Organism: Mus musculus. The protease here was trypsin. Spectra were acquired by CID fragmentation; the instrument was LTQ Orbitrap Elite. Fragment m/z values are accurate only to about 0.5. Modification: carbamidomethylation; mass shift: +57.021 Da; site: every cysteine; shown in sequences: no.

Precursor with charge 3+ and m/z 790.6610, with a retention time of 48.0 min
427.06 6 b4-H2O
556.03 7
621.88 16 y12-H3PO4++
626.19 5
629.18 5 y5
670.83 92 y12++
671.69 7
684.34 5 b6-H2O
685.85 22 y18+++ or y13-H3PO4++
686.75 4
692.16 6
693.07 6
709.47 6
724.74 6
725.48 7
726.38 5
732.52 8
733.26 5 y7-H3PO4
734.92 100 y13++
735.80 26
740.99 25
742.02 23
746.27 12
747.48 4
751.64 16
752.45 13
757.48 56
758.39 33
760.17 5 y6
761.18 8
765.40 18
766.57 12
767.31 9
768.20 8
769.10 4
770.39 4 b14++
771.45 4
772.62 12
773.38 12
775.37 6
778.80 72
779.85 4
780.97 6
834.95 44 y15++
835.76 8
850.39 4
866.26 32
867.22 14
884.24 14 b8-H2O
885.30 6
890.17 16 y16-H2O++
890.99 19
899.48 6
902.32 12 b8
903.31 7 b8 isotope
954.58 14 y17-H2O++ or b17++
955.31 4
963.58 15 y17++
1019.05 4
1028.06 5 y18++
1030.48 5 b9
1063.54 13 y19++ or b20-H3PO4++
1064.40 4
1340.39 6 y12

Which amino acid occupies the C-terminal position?
K, lysine.

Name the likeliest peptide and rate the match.
EDAEEQTVKPGPEEAMS[Phospho]EEGK 0.99

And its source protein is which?
Microtubule-associated protein 1A (Map1a, Q9QYR6), residues 1036 to 1056.

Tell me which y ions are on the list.
y5, y6, y12, y13, y15, y17 and y18.